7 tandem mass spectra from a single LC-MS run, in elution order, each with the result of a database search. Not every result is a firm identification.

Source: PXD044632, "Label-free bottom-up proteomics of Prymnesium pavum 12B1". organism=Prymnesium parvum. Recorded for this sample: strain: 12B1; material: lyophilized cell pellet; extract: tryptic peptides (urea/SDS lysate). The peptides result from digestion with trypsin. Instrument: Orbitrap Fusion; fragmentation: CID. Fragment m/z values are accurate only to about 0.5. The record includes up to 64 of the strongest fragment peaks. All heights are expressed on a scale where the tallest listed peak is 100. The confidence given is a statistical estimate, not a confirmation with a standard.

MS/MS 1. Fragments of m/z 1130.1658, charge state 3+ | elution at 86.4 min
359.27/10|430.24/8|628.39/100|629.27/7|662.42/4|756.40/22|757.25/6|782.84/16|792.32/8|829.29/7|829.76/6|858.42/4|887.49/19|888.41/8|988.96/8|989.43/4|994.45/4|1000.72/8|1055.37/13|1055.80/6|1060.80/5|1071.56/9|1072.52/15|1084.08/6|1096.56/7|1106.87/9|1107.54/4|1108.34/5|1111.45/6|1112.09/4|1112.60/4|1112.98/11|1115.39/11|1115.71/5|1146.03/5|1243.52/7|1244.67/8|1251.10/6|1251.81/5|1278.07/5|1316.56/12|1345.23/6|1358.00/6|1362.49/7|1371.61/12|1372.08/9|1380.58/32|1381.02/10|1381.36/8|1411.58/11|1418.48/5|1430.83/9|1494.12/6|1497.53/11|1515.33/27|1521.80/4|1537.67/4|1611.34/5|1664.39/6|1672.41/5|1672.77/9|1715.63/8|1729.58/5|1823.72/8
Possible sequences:
* ASSGVSANPHFSNTDAEGGGNWEDIMQPTAPSR via the M+1 peak, probable, 90%
Matched intensity: 51%
Protein's organism: Prymnesium parvum
Fragment annotation:
359.27/10 "y3"|430.24/8 "y4"|628.39/100 "y6"|629.27/7 "y6 isotope"|662.42/4 "n/a"|756.40/22 "y7"|757.25/6 "y7 isotope"|782.84/16 "n/a"|792.32/8 "n/a"|829.29/7 "n/a"|829.76/6 "n/a"|858.42/4 "y16(2+)"|887.49/19 "y8"|888.41/8 "y8 isotope"|988.96/8 "n/a"|989.43/4 "n/a"|994.45/4 "n/a"|1000.72/8 "n/a"|1055.37/13 "n/a"|1055.80/6 "n/a"|1060.80/5 "n/a"|1071.56/9 "n/a"|1072.52/15 "b22(2+)"|1084.08/6 "n/a"|1096.56/7 "n/a"|1106.87/9 "n/a"|1107.54/4 "n/a"|1108.34/5 "n/a"|1111.45/6 "n/a"|1112.09/4 "n/a"|1112.60/4 "n/a"|1112.98/11 "n/a"|1115.39/11 "n/a"|1115.71/5 "y10"|1146.03/5 "n/a"|1243.52/7 "n/a"|1244.67/8 "y11"|1251.10/6 "b25(2+)"|1251.81/5 "n/a"|1278.07/5 "n/a"|1316.56/12 "b26(2+)"|1345.23/6 "n/a"|1358.00/6 "n/a"|1362.49/7 "n/a"|1371.61/12 "b27-H2O(2+)"|1372.08/9 "n/a"|1380.58/32 "b27(2+)"|1381.02/10 "n/a"|1381.36/8 "n/a"|1411.58/11 "n/a"|1418.48/5 "n/a"|1430.83/9 "y12"|1494.12/6 "n/a"|1497.53/11 "n/a"|1515.33/27 "b30(2+)"|1521.80/4 "n/a"|1537.67/4 "n/a"|1611.34/5 "n/a"|1664.39/6 "n/a"|1672.41/5 "n/a"|1672.77/9 "b17"|1715.63/8 "n/a"|1729.58/5 "n/a"|1823.72/8 "n/a"

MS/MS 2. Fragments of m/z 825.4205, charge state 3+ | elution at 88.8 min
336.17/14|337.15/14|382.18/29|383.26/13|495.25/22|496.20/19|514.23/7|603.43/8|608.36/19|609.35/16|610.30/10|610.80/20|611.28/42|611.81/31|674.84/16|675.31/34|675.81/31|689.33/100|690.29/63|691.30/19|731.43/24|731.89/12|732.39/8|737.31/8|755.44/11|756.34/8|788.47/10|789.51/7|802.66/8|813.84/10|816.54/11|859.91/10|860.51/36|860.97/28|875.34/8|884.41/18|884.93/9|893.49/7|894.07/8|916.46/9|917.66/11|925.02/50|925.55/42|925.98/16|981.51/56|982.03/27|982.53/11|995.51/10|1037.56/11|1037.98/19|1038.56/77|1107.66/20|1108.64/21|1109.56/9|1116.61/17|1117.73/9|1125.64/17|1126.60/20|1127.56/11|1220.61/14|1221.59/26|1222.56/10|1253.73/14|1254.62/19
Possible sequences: unassigned

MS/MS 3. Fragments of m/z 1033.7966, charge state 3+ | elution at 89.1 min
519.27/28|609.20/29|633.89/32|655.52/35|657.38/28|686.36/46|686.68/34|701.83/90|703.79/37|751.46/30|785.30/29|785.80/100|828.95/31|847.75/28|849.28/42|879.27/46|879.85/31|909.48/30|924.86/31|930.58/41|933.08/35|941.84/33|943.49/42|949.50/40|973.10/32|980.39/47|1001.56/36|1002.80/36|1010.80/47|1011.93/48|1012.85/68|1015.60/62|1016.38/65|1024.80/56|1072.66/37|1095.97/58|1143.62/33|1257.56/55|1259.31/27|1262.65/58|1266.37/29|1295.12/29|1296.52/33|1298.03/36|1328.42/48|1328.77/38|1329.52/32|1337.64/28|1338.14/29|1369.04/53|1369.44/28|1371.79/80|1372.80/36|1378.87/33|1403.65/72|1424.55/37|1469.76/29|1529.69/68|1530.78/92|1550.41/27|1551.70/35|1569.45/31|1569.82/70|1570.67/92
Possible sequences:
* SPGLAPVTDAC[Carbamidomethyl]GMAGGSPTPMYNGAEYTPTK via the M+1 peak, probable, 90%
Matched intensity: 21%
Protein's organism: Prymnesium parvum
Fragment annotation:
519.27/28 "n/a"|609.20/29 "y5"|633.89/32 "n/a"|655.52/35 "n/a"|657.38/28 "n/a"|686.36/46 "n/a"|686.68/34 "n/a"|701.83/90 "n/a"|703.79/37 "n/a"|751.46/30 "n/a"|785.30/29 "y14(2+)"|785.80/100 "n/a"|828.95/31 "y15(2+)"|847.75/28 "n/a"|849.28/42 "n/a"|879.27/46 "n/a"|879.85/31 "n/a"|909.48/30 "b10"|924.86/31 "n/a"|930.58/41 "n/a"|933.08/35 "n/a"|941.84/33 "n/a"|943.49/42 "n/a"|949.50/40 "n/a"|973.10/32 "n/a"|980.39/47 "y9"|1001.56/36 "n/a"|1002.80/36 "n/a"|1010.80/47 "n/a"|1011.93/48 "n/a"|1012.85/68 "n/a"|1015.60/62 "y20(2+)"|1016.38/65 "n/a"|1024.80/56 "n/a"|1072.66/37 "n/a"|1095.97/58 "y21(2+)"|1143.62/33 "y10"|1257.56/55 "b13"|1259.31/27 "n/a"|1262.65/58 "n/a"|1266.37/29 "n/a"|1295.12/29 "n/a"|1296.52/33 "n/a"|1298.03/36 "n/a"|1328.42/48 "n/a"|1328.77/38 "n/a"|1329.52/32 "n/a"|1337.64/28 "n/a"|1338.14/29 "n/a"|1369.04/53 "n/a"|1369.44/28 "n/a"|1371.79/80 "y12"|1372.80/36 "n/a"|1378.87/33 "n/a"|1403.65/72 "n/a"|1424.55/37 "n/a"|1469.76/29 "n/a"|1529.69/68 "b17"|1530.78/92 "n/a"|1550.41/27 "n/a"|1551.70/35 "n/a"|1569.45/31 "n/a"|1569.82/70 "y14"|1570.67/92 "n/a"

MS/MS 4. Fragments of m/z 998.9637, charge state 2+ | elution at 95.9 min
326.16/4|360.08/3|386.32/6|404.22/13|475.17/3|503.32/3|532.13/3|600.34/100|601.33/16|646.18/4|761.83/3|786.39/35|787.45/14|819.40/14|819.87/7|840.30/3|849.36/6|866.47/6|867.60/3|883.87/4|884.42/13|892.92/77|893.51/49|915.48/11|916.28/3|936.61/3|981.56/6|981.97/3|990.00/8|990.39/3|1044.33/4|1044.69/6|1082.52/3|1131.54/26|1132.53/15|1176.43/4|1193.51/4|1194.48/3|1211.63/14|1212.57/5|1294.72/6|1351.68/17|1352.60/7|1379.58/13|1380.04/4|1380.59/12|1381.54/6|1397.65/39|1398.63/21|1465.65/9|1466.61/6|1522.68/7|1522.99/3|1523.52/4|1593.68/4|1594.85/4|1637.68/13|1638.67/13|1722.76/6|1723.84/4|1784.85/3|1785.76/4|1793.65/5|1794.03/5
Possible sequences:
* VIFN[Deamidated]GNGYSEEWPVEAGK, probable, 95%
Error: -4.3 ppm
Matched intensity: 79%
Protein's organism: Prymnesium parvum
Fragment annotation:
326.16/4 "n/a"|360.08/3 "b3"|386.32/6 "y4-H2O"|404.22/13 "y4"|475.17/3 "b4"|503.32/3 "y5"|532.13/3 "b5"|600.34/100 "y6"|601.33/16 "y6 isotope"|646.18/4 "b6"|761.83/3 "y14(2+)"|786.39/35 "y7"|787.45/14 "y7 isotope"|819.40/14 "y15(2+)"|819.87/7 "n/a"|840.30/3 "n/a"|849.36/6 "b8-NH3"|866.47/6 "b8"|867.60/3 "b8 isotope"|883.87/4 "y16-H2O(2+)"|884.42/13 "n/a"|892.92/77 "y16(2+)"|893.51/49 "n/a"|915.48/11 "y8"|916.28/3 "y8 isotope"|936.61/3 "n/a"|981.56/6 "n/a"|981.97/3 "n/a"|990.00/8 "parent-H2O(2+)"|990.39/3 "n/a"|1044.33/4 "n/a"|1044.69/6 "n/a"|1082.52/3 "b10"|1131.54/26 "y10"|1132.53/15 "y10 isotope"|1176.43/4 "n/a"|1193.51/4 "b11-H2O"|1194.48/3 "n/a"|1211.63/14 "b11"|1212.57/5 "b11 isotope"|1294.72/6 "y11"|1351.68/17 "y12"|1352.60/7 "y12 isotope"|1379.58/13 "b12-H2O"|1380.04/4 "n/a"|1380.59/12 "n/a"|1381.54/6 "n/a"|1397.65/39 "b12"|1398.63/21 "b12 isotope"|1465.65/9 "y13"|1466.61/6 "y13 isotope"|1522.68/7 "y14"|1522.99/3 "n/a"|1523.52/4 "n/a"|1593.68/4 "b14"|1594.85/4 "b14 isotope"|1637.68/13 "y15"|1638.67/13 "y15 isotope"|1722.76/6 "b15"|1723.84/4 "b15 isotope"|1784.85/3 "y16"|1785.76/4 "n/a"|1793.65/5 "n/a"|1794.03/5 "n/a"

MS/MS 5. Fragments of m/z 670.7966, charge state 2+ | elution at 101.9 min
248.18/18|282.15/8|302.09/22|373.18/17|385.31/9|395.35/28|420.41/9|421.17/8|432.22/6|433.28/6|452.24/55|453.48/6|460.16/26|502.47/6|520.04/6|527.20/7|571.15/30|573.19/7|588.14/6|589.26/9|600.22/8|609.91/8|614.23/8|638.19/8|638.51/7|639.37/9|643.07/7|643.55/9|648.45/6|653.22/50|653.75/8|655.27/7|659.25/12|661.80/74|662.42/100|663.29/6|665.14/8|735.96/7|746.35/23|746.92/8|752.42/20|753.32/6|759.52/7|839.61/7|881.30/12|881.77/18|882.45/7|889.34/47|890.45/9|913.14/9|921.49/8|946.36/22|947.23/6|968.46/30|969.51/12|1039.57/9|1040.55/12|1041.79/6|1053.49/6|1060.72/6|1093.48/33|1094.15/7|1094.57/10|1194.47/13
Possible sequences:
* [Formyl]-LC[Carbamidomethyl]ASENWGFTK, probable, 90%
Error: -6.0 ppm
Matched intensity: 53%
Protein's organism: Prymnesium parvum
Fragment annotation:
248.18/18 "y2"|282.15/8 "n/a"|302.09/22 "b2"|373.18/17 "b3"|385.31/9 "n/a"|395.35/28 "y3"|420.41/9 "n/a"|421.17/8 "n/a"|432.22/6 "a4"|433.28/6 "n/a"|452.24/55 "y4"|453.48/6 "n/a"|460.16/26 "b4"|502.47/6 "n/a"|520.04/6 "n/a"|527.20/7 "n/a"|571.15/30 "b5-H2O"|573.19/7 "n/a"|588.14/6 "n/a"|589.26/9 "b5"|600.22/8 "y10(2+)"|609.91/8 "n/a"|614.23/8 "n/a"|638.19/8 "y5"|638.51/7 "n/a"|639.37/9 "n/a"|643.07/7 "n/a"|643.55/9 "n/a"|648.45/6 "n/a"|653.22/50 "n/a"|653.75/8 "n/a"|655.27/7 "n/a"|659.25/12 "n/a"|661.80/74 "parent-H2O(2+)"|662.42/100 "n/a"|663.29/6 "n/a"|665.14/8 "n/a"|735.96/7 "n/a"|746.35/23 "n/a"|746.92/8 "n/a"|752.42/20 "y6"|753.32/6 "y6 isotope"|759.52/7 "n/a"|839.61/7 "n/a"|881.30/12 "y7"|881.77/18 "n/a"|882.45/7 "n/a"|889.34/47 "b7"|890.45/9 "b7 isotope"|913.14/9 "n/a"|921.49/8 "n/a"|946.36/22 "b8"|947.23/6 "b8 isotope"|968.46/30 "y8"|969.51/12 "y8 isotope"|1039.57/9 "y9"|1040.55/12 "n/a"|1041.79/6 "n/a"|1053.49/6 "n/a"|1060.72/6 "n/a"|1093.48/33 "b9"|1094.15/7 "n/a"|1094.57/10 "n/a"|1194.47/13 "b10"

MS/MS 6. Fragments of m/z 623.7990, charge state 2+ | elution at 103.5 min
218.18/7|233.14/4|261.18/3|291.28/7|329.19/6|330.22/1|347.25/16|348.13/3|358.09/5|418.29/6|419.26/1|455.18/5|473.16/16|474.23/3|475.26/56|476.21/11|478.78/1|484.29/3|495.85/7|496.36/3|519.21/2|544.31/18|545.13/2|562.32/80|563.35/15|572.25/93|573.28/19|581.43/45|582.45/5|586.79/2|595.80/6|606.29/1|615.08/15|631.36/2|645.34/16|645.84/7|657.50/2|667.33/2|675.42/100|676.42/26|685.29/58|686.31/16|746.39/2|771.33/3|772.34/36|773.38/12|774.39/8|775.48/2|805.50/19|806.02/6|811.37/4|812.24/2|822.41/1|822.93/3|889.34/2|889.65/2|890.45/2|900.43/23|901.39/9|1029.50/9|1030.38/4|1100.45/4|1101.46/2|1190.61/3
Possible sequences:
* C[Pyro-carbamidomethyl]ITDVLSGAEAK, likely, 70%
* something else, unlikely, 30%
Fragment annotation:
218.18/7 "y2"|233.14/4 "n/a"|261.18/3 "n/a"|291.28/7 "n/a"|329.19/6 "n/a"|330.22/1 "n/a"|347.25/16 "y3"|348.13/3 "n/a"|358.09/5 "b3"|418.29/6 "y4"|419.26/1 "y4 isotope"|455.18/5 "b4-H2O"|473.16/16 "b4"|474.23/3 "b4 isotope"|475.26/56 "y5"|476.21/11 "y5 isotope"|478.78/1 "n/a"|484.29/3 "n/a"|495.85/7 "y10(2+)"|496.36/3 "n/a"|519.21/2 "n/a"|544.31/18 "y6-H2O or a5"|545.13/2 "n/a"|562.32/80 "y6"|563.35/15 "y6 isotope"|572.25/93 "b5"|573.28/19 "b5 isotope"|581.43/45 "n/a"|582.45/5 "n/a"|586.79/2 "n/a"|595.80/6 "n/a"|606.29/1 "n/a"|615.08/15 "parent-H2O(2+)"|631.36/2 "n/a"|645.34/16 "n/a"|645.84/7 "n/a"|657.50/2 "n/a"|667.33/2 "b6-H2O"|675.42/100 "y7"|676.42/26 "y7 isotope"|685.29/58 "b6"|686.31/16 "b6 isotope"|746.39/2 "n/a"|771.33/3 "n/a"|772.34/36 "b7"|773.38/12 "b7 isotope"|774.39/8 "n/a"|775.48/2 "n/a"|805.50/19 "n/a"|806.02/6 "n/a"|811.37/4 "b8-H2O"|812.24/2 "b8-H2O isotope"|822.41/1 "n/a"|822.93/3 "n/a"|889.34/2 "y9"|889.65/2 "n/a"|890.45/2 "n/a"|900.43/23 "b9"|901.39/9 "b9 isotope"|1029.50/9 "b10"|1030.38/4 "b10 isotope"|1100.45/4 "b11"|1101.46/2 "b11 isotope"|1190.61/3 "n/a"

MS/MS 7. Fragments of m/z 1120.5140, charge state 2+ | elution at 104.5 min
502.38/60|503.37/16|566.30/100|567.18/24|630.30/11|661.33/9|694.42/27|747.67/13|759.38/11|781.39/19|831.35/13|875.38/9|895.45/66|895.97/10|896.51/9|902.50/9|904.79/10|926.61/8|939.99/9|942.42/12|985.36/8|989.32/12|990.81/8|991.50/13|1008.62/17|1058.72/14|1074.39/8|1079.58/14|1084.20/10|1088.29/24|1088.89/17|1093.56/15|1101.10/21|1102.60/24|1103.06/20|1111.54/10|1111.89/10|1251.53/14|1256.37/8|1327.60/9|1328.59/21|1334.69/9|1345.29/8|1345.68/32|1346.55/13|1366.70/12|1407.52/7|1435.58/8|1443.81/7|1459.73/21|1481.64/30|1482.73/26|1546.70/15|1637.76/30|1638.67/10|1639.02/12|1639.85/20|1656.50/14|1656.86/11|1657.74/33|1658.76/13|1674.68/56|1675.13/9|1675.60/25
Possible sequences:
* GGLDFLK[Formyl]DDENINSQPFM[Oxidation]R, likely, 70%
* [Formyl]-GGLDFLKDDENINSQPFM[Oxidation]R, unlikely, 15%
* something else, unlikely, 15%
Too few site-determining ions to place the modification firmly.
Protein's organism: Prymnesium parvum
Fragment annotation for the leading candidate:
502.38/60 "n/a"|503.37/16 "n/a"|566.30/100 "y4"|567.18/24 "y4 isotope"|630.30/11 "n/a"|661.33/9 "n/a"|694.42/27 "y5"|747.67/13 "n/a"|759.38/11 "b7"|781.39/19 "y6"|831.35/13 "n/a"|875.38/9 "n/a"|895.45/66 "y7"|895.97/10 "n/a"|896.51/9 "n/a"|902.50/9 "n/a"|904.79/10 "n/a"|926.61/8 "n/a"|939.99/9 "n/a"|942.42/12 "n/a"|985.36/8 "n/a"|989.32/12 "n/a"|990.81/8 "n/a"|991.50/13 "y8-NH3"|1008.62/17 "y8"|1058.72/14 "n/a"|1074.39/8 "n/a"|1079.58/14 "n/a"|1084.20/10 "n/a"|1088.29/24 "n/a"|1088.89/17 "n/a"|1093.56/15 "n/a"|1101.10/21 "n/a"|1102.60/24 "n/a"|1103.06/20 "n/a"|1111.54/10 "parent-H2O(2+)"|1111.89/10 "n/a"|1251.53/14 "y10"|1256.37/8 "n/a"|1327.60/9 "b12-H2O"|1328.59/21 "b12-NH3"|1334.69/9 "n/a"|1345.29/8 "n/a"|1345.68/32 "b12"|1346.55/13 "b12 isotope"|1366.70/12 "y11"|1407.52/7 "n/a"|1435.58/8 "n/a"|1443.81/7 "n/a"|1459.73/21 "b13"|1481.64/30 "y12"|1482.73/26 "y12 isotope"|1546.70/15 "b14"|1637.76/30 "y13"|1638.67/10 "y13 isotope"|1639.02/12 "n/a"|1639.85/20 "n/a"|1656.50/14 "n/a"|1656.86/11 "b15-H2O"|1657.74/33 "b15-NH3"|1658.76/13 "b15-NH3 isotope"|1674.68/56 "b15"|1675.13/9 "n/a"|1675.60/25 "n/a"